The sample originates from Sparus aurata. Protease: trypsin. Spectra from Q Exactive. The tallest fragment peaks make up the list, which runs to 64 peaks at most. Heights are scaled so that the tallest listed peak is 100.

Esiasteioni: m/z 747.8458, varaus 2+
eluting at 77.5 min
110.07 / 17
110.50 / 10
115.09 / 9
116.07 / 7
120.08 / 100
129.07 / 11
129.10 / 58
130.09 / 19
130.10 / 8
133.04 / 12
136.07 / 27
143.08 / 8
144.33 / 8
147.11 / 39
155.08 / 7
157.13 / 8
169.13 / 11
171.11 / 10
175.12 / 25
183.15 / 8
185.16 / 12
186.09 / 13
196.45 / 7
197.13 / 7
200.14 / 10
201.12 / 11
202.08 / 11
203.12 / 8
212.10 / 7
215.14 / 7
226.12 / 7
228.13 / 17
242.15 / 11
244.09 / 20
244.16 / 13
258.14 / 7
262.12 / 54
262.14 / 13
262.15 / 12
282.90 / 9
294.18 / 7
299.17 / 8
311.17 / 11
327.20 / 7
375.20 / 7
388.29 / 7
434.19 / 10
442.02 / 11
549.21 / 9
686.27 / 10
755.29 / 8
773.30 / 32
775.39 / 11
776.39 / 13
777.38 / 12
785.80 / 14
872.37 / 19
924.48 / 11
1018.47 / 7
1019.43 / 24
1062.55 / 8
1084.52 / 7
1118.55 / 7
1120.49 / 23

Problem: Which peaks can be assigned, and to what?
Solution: 147.11 y(1); 262.14 y(2); 434.19 y(4); 549.21 y(5); 686.27 y(6); 773.30 y(7); 872.37 y(8); 1019.43 y(9); 1120.49 y(10); 262.12 b(2); 375.20 b(3); 129.10 y(1)-H2O; 130.09 y(1)-NH3; 755.29 y(7)-H2O; 197.13 internal-LT-H2O; 200.14 internal-NL-CO; 215.14 internal-LT; 228.13 internal-NL; 110.07 immonium H; 120.08 immonium F

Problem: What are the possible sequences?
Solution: FNLTFVSHDGDDK
P(correct): 0.99

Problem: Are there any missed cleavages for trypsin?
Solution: No.